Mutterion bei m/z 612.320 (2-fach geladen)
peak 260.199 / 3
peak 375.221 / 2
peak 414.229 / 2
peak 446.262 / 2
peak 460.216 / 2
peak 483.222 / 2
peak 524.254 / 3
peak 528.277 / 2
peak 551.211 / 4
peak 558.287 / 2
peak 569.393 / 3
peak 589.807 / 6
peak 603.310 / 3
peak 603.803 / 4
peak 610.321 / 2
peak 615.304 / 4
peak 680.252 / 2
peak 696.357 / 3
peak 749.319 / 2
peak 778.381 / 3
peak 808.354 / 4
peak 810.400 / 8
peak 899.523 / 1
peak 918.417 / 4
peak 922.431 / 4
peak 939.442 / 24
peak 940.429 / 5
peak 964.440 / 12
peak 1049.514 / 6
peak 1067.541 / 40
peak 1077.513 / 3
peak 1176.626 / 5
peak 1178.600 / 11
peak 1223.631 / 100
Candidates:
1. [Carbamidomethyl]-VKENSYADIK	70%
2. VK[Carbamidomethyl]ENSYADIK	15%
Measured neutral mass: 1222.625 Da
Marked peaks for the leading candidate: 260.20 y2 | 375.22 y3 | 414.23 b3 | 446.26 y4 | 528.28 b4 | 603.31 precursor-H2O^2 | 603.80 precursor-NH3^2 | 615.30 b5 | 696.36 y6 | 778.38 b6 | 810.40 y7 | 922.43 y8-NH3 | 939.44 y8 | 964.44 b8 | 1049.51 y9-H2O | 1067.54 y9 | 1077.51 b9 | 1223.63 precursor

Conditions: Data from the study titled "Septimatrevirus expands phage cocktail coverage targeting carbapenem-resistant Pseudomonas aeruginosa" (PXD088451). The peptides come from proteins digested with trypsin. Spectrometer: timsTOF HT.